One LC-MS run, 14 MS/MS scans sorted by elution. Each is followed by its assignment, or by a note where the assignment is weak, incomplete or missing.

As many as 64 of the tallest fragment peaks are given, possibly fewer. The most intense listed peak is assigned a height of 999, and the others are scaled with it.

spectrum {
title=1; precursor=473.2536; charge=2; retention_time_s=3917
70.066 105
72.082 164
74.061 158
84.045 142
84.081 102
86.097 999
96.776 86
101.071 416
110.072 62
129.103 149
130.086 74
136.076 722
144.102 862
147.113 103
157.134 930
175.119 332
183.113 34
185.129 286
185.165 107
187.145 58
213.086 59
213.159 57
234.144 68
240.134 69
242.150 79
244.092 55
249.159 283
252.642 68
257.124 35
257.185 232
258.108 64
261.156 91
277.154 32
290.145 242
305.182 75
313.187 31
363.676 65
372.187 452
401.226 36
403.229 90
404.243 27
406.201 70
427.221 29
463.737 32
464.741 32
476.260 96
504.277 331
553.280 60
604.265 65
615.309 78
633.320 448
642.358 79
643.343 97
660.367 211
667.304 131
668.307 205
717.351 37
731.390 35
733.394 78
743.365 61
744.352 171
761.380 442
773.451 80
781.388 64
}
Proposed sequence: ALQETIDR
Posterior probability: 95%
Close rivals: none
Peak identities: Imm-L/I = 86.097, a2 = 157.134, y6-H2O++ = 372.187, y5 = 633.320, y6 = 761.380, Imm-Q = 101.071, y1 = 175.119, y4 = 504.277, b2 = 185.129, y2 = 290.145, y6-NH3 = 744.352, Imm-T = 74.061, Imm-E-H2O = 84.045, y3 = 403.229, int(LQ) = 242.150, y5-H2O = 615.309, y4++ = 252.642, int(QE) = 258.108, y6-H2O = 743.365, precursor-NH3++ = 464.741, b3 = 313.187

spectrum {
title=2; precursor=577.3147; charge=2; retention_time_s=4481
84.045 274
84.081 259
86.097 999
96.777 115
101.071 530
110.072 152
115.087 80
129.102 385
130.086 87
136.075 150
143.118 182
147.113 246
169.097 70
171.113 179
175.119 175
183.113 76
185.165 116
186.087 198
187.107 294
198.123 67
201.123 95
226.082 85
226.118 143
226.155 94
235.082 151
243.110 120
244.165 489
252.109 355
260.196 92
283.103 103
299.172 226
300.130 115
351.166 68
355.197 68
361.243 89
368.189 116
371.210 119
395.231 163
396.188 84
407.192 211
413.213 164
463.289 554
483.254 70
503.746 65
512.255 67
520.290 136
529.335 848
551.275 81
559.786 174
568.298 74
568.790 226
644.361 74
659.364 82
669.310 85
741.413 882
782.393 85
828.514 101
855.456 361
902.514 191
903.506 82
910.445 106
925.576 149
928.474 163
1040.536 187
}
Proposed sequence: unknown

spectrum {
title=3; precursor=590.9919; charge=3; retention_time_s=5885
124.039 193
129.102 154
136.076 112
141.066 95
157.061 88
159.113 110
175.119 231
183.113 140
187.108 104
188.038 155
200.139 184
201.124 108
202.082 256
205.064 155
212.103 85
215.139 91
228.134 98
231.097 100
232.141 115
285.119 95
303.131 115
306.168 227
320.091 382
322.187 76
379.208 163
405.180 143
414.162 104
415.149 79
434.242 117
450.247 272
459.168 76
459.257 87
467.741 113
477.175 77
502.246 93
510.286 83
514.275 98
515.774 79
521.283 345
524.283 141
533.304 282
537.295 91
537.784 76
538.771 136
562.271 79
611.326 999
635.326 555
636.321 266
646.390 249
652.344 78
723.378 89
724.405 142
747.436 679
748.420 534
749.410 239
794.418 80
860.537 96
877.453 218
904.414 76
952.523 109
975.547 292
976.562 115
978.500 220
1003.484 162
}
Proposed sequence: HKQEPNLSLLPAGNPR
Posterior probability: 85%
Close rivals: another sequence or form (15%)
Peak identities: y6 = 611.326, y1 = 175.119, y6++ = 306.168, y7 = 724.405, b9++ = 524.283, b8++ = 467.741, y5 = 514.275, b9-NH3++ = 515.774
Apparently also in the isolation window: GM(+15.99)DITIVTSAR (2+), giving b2 = 205.064, b3 = 320.091, y4 = 434.242, y5 = 533.304, y6 = 646.390, y7 = 747.436, y9 = 975.547

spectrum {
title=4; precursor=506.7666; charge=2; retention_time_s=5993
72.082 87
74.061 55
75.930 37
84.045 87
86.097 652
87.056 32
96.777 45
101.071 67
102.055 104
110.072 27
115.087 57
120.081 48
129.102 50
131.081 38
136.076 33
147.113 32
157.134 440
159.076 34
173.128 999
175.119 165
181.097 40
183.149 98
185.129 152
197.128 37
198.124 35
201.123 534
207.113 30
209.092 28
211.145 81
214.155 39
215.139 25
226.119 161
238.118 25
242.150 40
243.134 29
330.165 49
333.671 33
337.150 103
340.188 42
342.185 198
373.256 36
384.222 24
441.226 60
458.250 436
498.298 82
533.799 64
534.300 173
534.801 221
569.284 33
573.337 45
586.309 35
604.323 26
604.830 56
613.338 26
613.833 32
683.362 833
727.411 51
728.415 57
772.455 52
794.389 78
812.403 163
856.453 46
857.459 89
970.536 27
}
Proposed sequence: no confident match

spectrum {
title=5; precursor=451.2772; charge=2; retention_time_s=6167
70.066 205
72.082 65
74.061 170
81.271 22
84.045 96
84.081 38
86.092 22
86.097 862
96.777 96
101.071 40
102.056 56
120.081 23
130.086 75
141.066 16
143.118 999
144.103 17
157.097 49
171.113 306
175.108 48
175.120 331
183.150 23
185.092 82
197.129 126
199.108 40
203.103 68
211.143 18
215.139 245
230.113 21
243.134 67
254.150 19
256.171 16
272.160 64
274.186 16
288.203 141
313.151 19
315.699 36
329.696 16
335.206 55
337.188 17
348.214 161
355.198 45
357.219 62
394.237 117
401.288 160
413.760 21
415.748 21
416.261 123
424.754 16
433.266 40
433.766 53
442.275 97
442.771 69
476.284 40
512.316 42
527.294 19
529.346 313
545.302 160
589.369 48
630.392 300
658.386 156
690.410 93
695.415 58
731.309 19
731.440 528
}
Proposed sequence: GLTTQLIR
Posterior probability: 95%
Close rivals: none
Peak identities: a2 = 143.118, Imm-L/I = 86.097, y6 = 731.440, y1 = 175.120, y4 = 529.346, b2 = 171.113, y5 = 630.392, int(LT) = 215.139, Imm-T = 74.061, y3 = 401.288, y2 = 288.203, int(LT-H2O) = 197.129, precursor-H2O++ = 442.275, Imm-Q-NH3 = 84.045, int(TT-H2O) = 185.092, precursor-H2O++ M+1 = 442.771, int(TT) = 203.103, b3 = 272.160, y6-H2O++ = 357.219, int(TT-CO) = 175.108, b4-H2O = 355.198, y4-NH3 = 512.316, Imm-Q = 101.071, y5++ = 315.699, int(TQ) = 230.113, y7-H2O++ = 413.760, b3-H2O = 254.150

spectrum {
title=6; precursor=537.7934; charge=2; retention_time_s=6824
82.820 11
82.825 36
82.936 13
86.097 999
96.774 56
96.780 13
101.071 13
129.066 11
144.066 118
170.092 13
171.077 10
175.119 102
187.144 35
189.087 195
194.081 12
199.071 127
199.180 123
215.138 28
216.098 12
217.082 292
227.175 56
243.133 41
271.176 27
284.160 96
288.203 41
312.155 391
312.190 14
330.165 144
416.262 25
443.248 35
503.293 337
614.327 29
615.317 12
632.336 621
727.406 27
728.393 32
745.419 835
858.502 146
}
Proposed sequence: SELIEEARK
Posterior probability: 80%
Close rivals: another sequence or form (20%)
Peak identities: Imm-L/I = 86.097, y6 = 745.419, y5 = 632.336, b3-H2O = 312.155, y4 = 503.293, b2 = 217.082, a2 = 189.087, y7 = 858.502, b3 = 330.165, b2-H2O = 199.071, int(LI-CO) = 199.180, int(LI) = 227.175, int(EL) = 243.133, b4 = 443.248, y6-NH3 = 728.393, y5-H2O = 614.327, int(EL-CO) = 215.138, y6-H2O = 727.406

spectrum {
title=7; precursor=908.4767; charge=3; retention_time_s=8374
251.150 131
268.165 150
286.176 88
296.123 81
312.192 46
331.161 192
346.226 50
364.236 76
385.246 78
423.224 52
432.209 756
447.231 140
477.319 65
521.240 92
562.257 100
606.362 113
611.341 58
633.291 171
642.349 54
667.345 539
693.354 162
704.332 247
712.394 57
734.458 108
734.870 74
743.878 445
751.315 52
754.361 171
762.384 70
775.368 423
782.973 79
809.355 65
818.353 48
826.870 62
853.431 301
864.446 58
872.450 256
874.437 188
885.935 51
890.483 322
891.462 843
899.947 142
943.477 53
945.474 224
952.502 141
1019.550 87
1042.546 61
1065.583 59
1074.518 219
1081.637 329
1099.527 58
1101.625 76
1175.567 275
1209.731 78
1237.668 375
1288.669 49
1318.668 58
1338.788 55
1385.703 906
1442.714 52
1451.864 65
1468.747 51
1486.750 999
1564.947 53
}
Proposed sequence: unknown

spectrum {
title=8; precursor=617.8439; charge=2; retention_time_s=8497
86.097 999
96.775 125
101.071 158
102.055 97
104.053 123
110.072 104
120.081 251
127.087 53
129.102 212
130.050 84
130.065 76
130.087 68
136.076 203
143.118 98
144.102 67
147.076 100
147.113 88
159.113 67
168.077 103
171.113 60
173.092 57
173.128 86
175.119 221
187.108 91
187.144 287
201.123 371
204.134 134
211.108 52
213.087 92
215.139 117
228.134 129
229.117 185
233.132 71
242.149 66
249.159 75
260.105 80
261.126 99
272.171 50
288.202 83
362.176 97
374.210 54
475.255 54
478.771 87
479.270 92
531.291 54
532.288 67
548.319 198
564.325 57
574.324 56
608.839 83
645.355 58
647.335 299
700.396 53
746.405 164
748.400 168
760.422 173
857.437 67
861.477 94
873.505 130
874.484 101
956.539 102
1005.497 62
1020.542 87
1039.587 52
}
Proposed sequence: TLM(+15.99)LLGSGELGK
Posterior probability: 80%
Close rivals: another sequence or form (20%)
Peak identities: Imm-L/I = 86.097, y7 = 647.335, a2 = 187.144, y1-H2O = 129.102, y8 = 760.422, y2 = 204.134, y9 = 873.505, Imm-M = 104.053, b2 = 215.139, y10-CH4SO = 956.539, Imm-E = 102.055, b3 = 362.176, y2-NH3 = 187.108, y1 = 147.113, y10 = 1020.542, precursor-H2O++ = 608.839, y1-NH3 = 130.087, b6 = 645.355, b4 = 475.255, int(LM(+15.99)L) = 374.210

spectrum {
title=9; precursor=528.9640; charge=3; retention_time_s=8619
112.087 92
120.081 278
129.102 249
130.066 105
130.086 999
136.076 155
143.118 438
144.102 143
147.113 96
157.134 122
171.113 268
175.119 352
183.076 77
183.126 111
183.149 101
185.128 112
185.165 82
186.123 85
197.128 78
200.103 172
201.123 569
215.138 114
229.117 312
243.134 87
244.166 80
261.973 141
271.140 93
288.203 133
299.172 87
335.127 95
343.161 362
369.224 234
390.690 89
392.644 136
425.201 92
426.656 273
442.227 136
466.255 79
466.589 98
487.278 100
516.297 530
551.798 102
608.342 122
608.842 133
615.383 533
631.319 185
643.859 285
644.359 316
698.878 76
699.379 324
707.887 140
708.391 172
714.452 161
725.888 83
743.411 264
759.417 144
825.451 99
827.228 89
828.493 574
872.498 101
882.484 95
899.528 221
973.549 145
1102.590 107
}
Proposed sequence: no peptide assigned

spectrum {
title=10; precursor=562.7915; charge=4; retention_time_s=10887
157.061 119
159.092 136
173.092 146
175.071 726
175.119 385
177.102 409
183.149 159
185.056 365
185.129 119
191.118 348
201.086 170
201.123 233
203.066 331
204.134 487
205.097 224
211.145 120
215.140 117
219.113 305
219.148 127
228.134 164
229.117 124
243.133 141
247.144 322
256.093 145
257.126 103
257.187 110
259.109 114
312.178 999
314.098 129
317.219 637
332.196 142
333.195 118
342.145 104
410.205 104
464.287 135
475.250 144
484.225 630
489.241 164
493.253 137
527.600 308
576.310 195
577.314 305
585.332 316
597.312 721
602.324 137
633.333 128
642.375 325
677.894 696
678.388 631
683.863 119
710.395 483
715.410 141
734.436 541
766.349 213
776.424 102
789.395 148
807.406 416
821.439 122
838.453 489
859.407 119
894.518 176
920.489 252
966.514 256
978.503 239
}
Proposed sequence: NPSGQDVAITAEVQQLLGDHR
Posterior probability: 90%
Close rivals: none
Peak identities: y2 = 312.178, y5 = 597.312, y7 = 838.453, y6 = 710.395, y1 = 175.119, y8 = 966.514, y8-NH3++ = 475.250, y11++ = 633.333, y12++ = 683.863

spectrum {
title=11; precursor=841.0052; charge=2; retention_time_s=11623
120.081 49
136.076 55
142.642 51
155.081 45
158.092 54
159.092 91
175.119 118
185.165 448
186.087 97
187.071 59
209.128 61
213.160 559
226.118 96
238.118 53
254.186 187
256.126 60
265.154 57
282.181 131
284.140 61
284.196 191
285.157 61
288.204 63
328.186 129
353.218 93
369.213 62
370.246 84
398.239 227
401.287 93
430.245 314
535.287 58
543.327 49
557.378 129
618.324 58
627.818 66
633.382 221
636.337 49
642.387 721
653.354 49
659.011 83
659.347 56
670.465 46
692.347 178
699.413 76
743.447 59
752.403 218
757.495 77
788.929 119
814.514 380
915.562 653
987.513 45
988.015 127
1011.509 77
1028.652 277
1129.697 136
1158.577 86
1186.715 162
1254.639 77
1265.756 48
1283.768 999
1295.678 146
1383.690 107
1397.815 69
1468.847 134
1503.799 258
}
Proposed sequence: IVANPGTITGSIGVIIR
Posterior probability: 50%
Close rivals: IVANPGTITGSIGVILR (50%)
Peak identities, assuming the first: y13 = 1283.768, y13++ = 642.387, y9 = 915.562, b2 = 213.160, a2 = 185.165, y8 = 814.514, y10 = 1028.652, b4 = 398.239, y13-H2O++ = 633.382, b3 = 284.196, y12 = 1186.715, y11 = 1129.697, y15 = 1468.847, y5 = 557.378, y1 = 175.119, int(AN) = 186.087, y3 = 401.287, a4 = 370.246, y7 = 757.495, y14++ = 699.413, y14 = 1397.815, y2 = 288.204, int(PGTI) = 369.213, int(VAN) = 285.157, int(PGT) = 256.126, b6-NH3 = 535.287, y1-NH3 = 158.092, int(PGT-H2O) = 238.118, b7-NH3 = 636.337, b7 = 653.354, y13-H2O = 1265.756, y6 = 670.465, int(PG) = 155.081

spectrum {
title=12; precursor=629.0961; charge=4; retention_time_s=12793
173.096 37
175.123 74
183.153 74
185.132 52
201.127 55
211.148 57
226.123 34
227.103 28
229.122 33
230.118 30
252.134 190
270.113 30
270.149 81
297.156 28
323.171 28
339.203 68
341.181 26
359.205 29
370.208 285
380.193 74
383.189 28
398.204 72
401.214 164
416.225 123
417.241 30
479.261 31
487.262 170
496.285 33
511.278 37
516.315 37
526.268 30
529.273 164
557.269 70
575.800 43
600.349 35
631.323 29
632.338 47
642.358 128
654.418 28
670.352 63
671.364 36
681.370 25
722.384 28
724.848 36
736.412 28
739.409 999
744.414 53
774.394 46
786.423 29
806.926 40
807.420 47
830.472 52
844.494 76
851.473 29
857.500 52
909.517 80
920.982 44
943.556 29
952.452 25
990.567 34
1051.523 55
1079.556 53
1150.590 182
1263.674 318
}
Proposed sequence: none found

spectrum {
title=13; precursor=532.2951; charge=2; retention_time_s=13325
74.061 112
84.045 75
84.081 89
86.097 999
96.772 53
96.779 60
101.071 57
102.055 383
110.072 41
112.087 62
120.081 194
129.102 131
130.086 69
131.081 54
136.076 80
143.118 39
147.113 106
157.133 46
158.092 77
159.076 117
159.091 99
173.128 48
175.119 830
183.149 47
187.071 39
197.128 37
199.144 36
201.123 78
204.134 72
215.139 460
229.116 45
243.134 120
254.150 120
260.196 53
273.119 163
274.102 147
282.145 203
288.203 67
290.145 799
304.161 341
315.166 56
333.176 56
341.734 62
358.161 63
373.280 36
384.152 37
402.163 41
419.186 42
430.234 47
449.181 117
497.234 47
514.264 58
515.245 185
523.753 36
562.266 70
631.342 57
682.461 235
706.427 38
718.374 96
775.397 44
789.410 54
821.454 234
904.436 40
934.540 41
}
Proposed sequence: EIDFWLLK
Posterior probability: 90%
Close rivals: none
Peak identities: Imm-L/I = 86.097, a2 = 215.139, a1 = 102.055, y6 = 821.454, Imm-F = 120.081, y1-H2O = 129.102, b2 = 243.134, int(DFW) = 449.181, y1 = 147.113, Imm-W = 159.091, Imm-K-NH3 = 84.081, Imm-E-H2O = 84.045, int(IDFW) = 562.266, y1-NH3 = 130.086, b3 = 358.161, y2 = 260.196, y7 = 934.540, y5 = 706.427, y3 = 373.280

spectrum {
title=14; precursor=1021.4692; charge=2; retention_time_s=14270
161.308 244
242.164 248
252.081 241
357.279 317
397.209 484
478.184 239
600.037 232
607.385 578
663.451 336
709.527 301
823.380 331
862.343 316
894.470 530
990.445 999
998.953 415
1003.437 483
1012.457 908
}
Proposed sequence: unidentified

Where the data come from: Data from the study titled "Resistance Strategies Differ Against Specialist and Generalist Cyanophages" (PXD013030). Sample details: organism: Synechococcus; treatment: cyanophage infection. For digestion, trypsin was used. The instrument in this experiment was Q Exactive; ions were fragmented by HCD.